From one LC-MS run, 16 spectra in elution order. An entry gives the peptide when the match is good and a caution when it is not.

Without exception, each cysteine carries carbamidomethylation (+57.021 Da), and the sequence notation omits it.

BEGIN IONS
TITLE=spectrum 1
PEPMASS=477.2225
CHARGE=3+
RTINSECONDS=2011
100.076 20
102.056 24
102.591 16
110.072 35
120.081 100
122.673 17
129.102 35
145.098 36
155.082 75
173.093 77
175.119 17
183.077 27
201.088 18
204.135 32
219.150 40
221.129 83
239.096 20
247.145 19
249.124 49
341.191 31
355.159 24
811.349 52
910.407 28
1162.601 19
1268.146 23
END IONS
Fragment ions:
102.06 a1
110.07 imm. H
120.08 imm. F
129.10 y1-H2O
173.09 a2
183.08 b2-H2O
201.09 b2
204.14 y2
219.15 int. FV-CO
221.13 int. TF-CO
247.15 int. FV
249.12 int. TF
341.19 y3
355.16 b4-H2O
811.35 y7
910.41 y8
Rank 1: EAATFVDAM[Oxidation]HHGK (fairly high, 90%)
Bonds covered: 5 of 12; Protein's organism: Leishmania tarentolae; Stretches of unproven order: E1-A2, A3-F5, D7-H10, G12-K13

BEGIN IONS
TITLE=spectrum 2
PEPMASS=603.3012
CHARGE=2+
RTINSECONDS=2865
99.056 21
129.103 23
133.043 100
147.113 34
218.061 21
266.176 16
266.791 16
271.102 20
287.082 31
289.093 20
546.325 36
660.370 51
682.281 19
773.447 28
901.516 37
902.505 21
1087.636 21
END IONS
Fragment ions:
129.10 y1-H2O
133.04 imm. C(cam)
147.11 y1
218.06 int. CG
287.08 b3-H2O
546.33 y5
660.37 y6
773.45 y7
901.52 y9
Rank 1: GSCGALNSNVVK (fairly high, 90%)
Bonds covered: 5 of 11; Protein's organism: Leishmania tarentolae; Stretches of unproven order: G1-C3, G4-A5, S8-V11

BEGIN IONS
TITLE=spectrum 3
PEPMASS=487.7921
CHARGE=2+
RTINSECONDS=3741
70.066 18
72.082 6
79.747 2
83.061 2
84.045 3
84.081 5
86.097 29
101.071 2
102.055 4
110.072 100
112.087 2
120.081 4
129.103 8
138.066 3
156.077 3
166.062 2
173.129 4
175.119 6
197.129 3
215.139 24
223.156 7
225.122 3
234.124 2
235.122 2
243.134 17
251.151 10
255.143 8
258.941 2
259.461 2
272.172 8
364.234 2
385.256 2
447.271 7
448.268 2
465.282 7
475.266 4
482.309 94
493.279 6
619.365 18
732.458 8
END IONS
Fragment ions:
70.07 imm. P
84.05 imm. E-H2O
86.10 imm. L/I
102.06 a1
110.07 imm. H
112.09 imm. R-NH3
175.12 y1
215.14 a2
223.16 int. LH-CO
225.12 b2-H2O
243.13 b2
251.15 int. LH
255.14 y2-NH3
272.17 y2
364.23 int. LLH
385.26 y3
465.28 y4-NH3
475.27 b4-H2O
482.31 y4
493.28 b4
619.37 y5
732.46 y6
Rank 1: ELLHPLPR (high, 99%)
Bonds covered: 6 of 7; Protein's organism: Leishmania tarentolae; Stretches of unproven order: E1-L2

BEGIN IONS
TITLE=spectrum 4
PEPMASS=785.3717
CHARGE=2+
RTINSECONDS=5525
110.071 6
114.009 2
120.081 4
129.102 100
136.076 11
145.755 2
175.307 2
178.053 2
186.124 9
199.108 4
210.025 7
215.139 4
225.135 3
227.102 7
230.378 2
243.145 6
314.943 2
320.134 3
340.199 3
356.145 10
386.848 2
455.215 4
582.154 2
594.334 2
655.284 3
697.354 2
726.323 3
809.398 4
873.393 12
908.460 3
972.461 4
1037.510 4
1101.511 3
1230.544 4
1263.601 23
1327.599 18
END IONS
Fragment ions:
120.08 imm. F
225.14 b3-H2O
243.15 b3
340.20 b4
356.15 int. PEE
455.22 int. PEEV
655.28 y5
697.35 b7
726.32 y6
809.40 y7-CH4SO
873.39 y7
908.46 y8-CH4SO
972.46 y8
1037.51 y9-CH4SO
1101.51 y9
1230.54 y10
1263.60 y11-CH4SO
1327.60 y11
Rank 1: GGKPEEVFAEM[Oxidation]FGR (high, 99%)
Bonds covered: 7 of 13; Protein's organism: Leishmania tarentolae; Stretches of unproven order: G1-K3, E10-R14

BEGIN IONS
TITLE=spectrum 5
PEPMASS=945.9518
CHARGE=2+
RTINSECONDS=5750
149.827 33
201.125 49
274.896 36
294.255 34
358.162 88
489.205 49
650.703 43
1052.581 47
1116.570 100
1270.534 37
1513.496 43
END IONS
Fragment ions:
201.13 a2
358.16 b3
489.21 b4
1116.57 y11
Rank 1: DIEMASQPQVADVM[Oxidation]AAAK (low, 60%)

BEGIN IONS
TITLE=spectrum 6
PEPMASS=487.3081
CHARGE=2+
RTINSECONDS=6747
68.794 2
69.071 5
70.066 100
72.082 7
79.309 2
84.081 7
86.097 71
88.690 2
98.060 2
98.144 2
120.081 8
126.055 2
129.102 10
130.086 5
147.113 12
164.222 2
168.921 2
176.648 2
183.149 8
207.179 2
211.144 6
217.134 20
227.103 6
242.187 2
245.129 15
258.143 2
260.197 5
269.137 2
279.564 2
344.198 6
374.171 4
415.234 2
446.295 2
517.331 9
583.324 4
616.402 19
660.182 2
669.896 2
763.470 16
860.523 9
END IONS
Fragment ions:
70.07 imm. P
72.08 imm. V
84.08 imm. K-NH3
86.10 imm. L/I
120.08 imm. F
129.10 y1-H2O
130.09 y1-NH3
147.11 y1
183.15 a2
211.14 b2
217.13 int. PF-CO
242.19 y2-H2O
245.13 int. PF
258.14 int. VAS
260.20 y2
344.20 int. PFV
415.23 int. PFVA
446.30 y4
517.33 y5
616.40 y6
763.47 y7
860.52 y8
Rank 1: IPFVASVLK (high, 99%)
Bonds covered: 7 of 8; Protein's organism: Leishmania tarentolae; Stretches of unproven order: S6-V7

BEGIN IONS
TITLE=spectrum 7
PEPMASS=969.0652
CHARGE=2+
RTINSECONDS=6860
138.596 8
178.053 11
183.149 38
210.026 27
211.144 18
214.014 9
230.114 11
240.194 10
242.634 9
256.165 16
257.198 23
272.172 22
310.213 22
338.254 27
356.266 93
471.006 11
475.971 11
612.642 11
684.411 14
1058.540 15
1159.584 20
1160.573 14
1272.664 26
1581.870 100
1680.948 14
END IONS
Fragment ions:
183.15 int. PI-CO
211.14 int. PI
230.11 int. TQ
257.20 b2
272.17 y2
310.21 int. VPI
338.25 b3-H2O
356.27 b3
684.41 y6
1058.54 y9
1159.58 y10
1272.66 y11
1581.87 y14
1680.95 y15
Rank 1: KKVPIVLTQMDELGIPR (fairly high, 90%)
Bonds covered: 7 of 16; Protein's organism: Leishmania tarentolae; Stretches of unproven order: P4-V6, Q9-D11, E12-I15, P16-R17

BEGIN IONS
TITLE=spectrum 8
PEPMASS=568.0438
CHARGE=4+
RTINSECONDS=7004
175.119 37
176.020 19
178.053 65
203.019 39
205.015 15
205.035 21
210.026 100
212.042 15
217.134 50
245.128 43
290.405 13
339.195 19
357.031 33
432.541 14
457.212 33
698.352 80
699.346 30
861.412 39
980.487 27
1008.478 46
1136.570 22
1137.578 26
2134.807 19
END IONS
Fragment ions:
175.12 y1
339.20 y5++
457.21 int. PFPD
698.35 b6
861.41 b7
980.49 a8
1008.48 b8
1136.57 b9
1137.58 b9 iso1
Rank 1: SERPLDYFKPFPDFRAQR (fairly high, 90%)
Bonds covered: 6 of 17; Protein's organism: Leishmania tarentolae; Stretches of unproven order: S1-D6, P10-D13, F14-Q17

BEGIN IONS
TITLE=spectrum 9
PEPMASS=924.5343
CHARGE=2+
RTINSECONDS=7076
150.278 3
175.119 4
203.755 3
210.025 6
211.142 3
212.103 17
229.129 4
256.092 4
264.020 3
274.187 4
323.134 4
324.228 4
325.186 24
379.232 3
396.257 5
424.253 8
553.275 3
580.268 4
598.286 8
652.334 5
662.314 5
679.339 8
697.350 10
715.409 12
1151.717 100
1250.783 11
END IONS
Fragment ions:
175.12 y1
211.14 int. PL
212.10 int. PN
256.09 b3-H2O
274.19 y2
324.23 int. PLL
325.19 int. PNL
424.25 int. PNLV
580.27 b6-H2O
598.29 b6
679.34 b7-H2O
697.35 b7
715.41 y6
1151.72 y10
1250.78 y11
Rank 1: GSEPNLVPLLLPSKEVR (fairly high, 90%)
Bonds covered: 5 of 16; Stretches of unproven order: G1-L6, P8-L11, P12-E15

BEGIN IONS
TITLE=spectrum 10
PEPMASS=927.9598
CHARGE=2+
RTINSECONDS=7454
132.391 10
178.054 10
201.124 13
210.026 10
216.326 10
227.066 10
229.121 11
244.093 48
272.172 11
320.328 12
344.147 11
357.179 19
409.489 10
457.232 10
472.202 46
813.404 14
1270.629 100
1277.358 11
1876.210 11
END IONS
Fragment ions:
201.12 a2
229.12 b2
244.09 int. QD
272.17 y2
357.18 b3
472.20 b4
813.40 y6
1270.63 y10
Rank 1: DLQDLPFVNHEQFPR (fairly high, 90%)
Bonds covered: 6 of 14; Stretches of unproven order: D1-L2, P6-N9, H10-F13, P14-R15

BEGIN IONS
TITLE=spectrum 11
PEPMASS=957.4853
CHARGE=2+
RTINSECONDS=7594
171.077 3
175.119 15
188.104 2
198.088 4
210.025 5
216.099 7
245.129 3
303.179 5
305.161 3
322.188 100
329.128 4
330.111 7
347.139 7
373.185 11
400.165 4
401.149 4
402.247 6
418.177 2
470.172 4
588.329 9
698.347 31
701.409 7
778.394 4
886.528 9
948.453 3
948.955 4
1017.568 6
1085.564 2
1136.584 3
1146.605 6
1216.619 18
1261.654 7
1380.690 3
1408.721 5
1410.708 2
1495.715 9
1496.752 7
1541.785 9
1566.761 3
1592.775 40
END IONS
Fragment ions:
175.12 y1
245.13 int. PF
305.16 y2-NH3
322.19 y2
373.19 b3
698.35 b6
778.39 y6
1136.58 b9
1216.62 y9
1380.69 b11
1541.79 y12
1592.78 b13
Rank 1: SERPLDYFKPFPDFR (fairly high, 90%)
Bonds covered: 6 of 14; Protein's organism: Leishmania tarentolae; Stretches of unproven order: S1-R3, P4-D6, Y7-K9, P10-F11, P12-D13
Probable co-eluting peptide: QSMASFDEMGKLWVQR/2 at m/z 956.96, with b2 216.10, y2 303.18, b3 347.14, y3 402.25, b4 418.18, y4 588.33, y5 701.41, y7 886.53, y8 1017.57, y9 1146.61

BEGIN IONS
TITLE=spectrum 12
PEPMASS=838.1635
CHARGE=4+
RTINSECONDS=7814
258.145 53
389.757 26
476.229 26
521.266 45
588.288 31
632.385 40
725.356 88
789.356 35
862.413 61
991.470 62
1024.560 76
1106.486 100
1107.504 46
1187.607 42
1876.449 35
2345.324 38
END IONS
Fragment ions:
521.27 y5
632.39 b6
725.36 y7
862.41 y8
1024.56 b10
1106.49 y10
1187.61 b11
Rank 1: LKGPHVTAGYYNNAGLMTELIDEHGFASTSR (fairly high, 90%)
Bonds covered: 7 of 30; Protein's organism: Leishmania tarentolae; Stretches of unproven order: L1-V6, T7-Y10, N12-I21, D22-E23, G25-F26, A27-R31

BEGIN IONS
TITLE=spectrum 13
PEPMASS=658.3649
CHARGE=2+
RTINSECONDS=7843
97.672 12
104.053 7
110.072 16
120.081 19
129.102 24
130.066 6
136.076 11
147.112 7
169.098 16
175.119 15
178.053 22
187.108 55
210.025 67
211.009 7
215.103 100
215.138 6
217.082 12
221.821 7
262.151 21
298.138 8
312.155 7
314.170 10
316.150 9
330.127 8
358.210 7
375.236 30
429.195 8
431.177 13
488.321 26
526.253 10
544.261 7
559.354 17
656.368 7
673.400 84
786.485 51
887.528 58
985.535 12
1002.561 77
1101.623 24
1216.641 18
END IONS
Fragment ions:
175.12 y1
187.11 a2
215.10 b2
215.14 int. TL
217.08 int. DT
262.15 y2
298.14 int. VDT-H2O
314.17 b3
316.15 int. VDT
330.13 int. DVD
358.21 y3-NH3
375.24 y3
429.20 b4
431.18 int. DVDT
488.32 y4
559.35 y5
656.37 y6-NH3
673.40 y6
786.49 y7
887.53 y8
985.54 y9-NH3
1002.56 y9
1101.62 y10
1216.64 y11
Rank 1: VDVDTLNALLSR (high, 99%)
Bonds covered: 11 of 11; Protein's organism: Leishmania tarentolae; Stretches of unproven order: none

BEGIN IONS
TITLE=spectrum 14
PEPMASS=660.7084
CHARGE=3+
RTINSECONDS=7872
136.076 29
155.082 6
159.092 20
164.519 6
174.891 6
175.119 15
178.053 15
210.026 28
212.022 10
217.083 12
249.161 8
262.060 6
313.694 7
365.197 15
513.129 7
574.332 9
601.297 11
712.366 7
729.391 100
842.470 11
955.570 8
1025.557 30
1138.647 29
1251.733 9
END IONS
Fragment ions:
159.09 imm. W
365.20 y6++
601.30 b4-H2O
712.37 y6-NH3
729.39 y6
842.47 y7
955.57 y8
1025.56 b8
1138.65 b9
1251.73 b10
Rank 1: WEFRVPPLLIPAEREK (low, 60%)

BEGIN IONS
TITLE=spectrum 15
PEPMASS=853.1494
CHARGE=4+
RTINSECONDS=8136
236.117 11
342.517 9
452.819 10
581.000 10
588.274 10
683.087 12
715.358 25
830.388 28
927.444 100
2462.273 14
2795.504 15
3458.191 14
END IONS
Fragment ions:
588.27 b5-H2O
715.36 y5
830.39 y6
927.44 y7
Rank 1: ETLFDYGDSKNQIAHDDSIYGLPDFMYVR (low, 60%)

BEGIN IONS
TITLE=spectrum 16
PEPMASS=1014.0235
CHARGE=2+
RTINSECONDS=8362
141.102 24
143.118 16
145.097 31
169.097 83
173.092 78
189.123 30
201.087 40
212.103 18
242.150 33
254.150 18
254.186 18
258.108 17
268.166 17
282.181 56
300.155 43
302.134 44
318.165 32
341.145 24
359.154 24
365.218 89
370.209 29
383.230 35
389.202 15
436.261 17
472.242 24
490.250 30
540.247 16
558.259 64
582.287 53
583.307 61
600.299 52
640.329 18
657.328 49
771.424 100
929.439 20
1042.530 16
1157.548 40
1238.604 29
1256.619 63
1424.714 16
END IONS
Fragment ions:
141.10 int. PA-CO
145.10 int. TA-CO
169.10 int. PA
173.09 int. TA
189.12 y2
201.09 int. AE
242.15 b3
258.11 int. AEG
268.17 int. VPA
282.18 int. PAI
300.16 y3-H2O
302.13 int. TAE
318.17 y3
341.15 int. QTE-H2O
359.15 int. QTE
370.21 b4
383.23 int. PAIT
389.20 y4
472.24 y5-H2O
490.25 y5
558.26 int. PTMLD
582.29 b6-H2O
583.31 int. PAITAE
600.30 b6
657.33 int. PTMLDV
771.42 y8
929.44 b9
1042.53 b10
1157.55 b11
1238.60 b12-H2O
1256.62 b12
1424.71 b14
Rank 1: AGLQTEPTMLDVPAITAEGI (high, 99%)
Bonds covered: 12 of 19; Protein's organism: Leishmania tarentolae; Stretches of unproven order: A1-L3, T5-E6, P7-M9, P13-A14, G19-I20

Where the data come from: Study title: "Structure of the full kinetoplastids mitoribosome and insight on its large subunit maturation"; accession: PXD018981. The study's record names Leishmania tarentolae and Trypanosoma cruzi cruzi. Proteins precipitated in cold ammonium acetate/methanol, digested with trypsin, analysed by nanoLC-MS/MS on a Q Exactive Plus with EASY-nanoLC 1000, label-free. Protein digestion was performed with trypsin.